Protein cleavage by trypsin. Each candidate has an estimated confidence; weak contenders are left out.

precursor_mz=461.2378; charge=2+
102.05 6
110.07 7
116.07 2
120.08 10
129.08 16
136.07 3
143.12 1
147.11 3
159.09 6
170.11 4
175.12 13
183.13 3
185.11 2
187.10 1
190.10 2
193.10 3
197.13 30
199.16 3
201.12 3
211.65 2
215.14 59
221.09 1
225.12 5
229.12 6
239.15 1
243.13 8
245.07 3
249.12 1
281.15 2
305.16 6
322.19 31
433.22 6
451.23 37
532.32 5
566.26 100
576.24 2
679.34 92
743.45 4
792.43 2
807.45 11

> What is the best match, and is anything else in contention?
EIIDEFR
Certainty: 0.99

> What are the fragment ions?
a1 (102.05), Imm-F (120.08), y1 (175.12), int. ID-CO (201.12), a2 (215.14), b2-H2O (225.12), int. ID (229.12), b2 (243.13), int. DE (245.07), y2-NH3 (305.16), y2 (322.19), y3-H2O (433.22), y3 (451.23), y4 (566.26), y5 (679.34), y6 (792.43)

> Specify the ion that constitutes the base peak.
The signal at m/z 566.26 is annotated y4: the last 4 residues (DEFR), charge 1+.

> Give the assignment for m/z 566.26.
m/z 566.26 = y4; the last 4 residues (DEFR), charge 1+.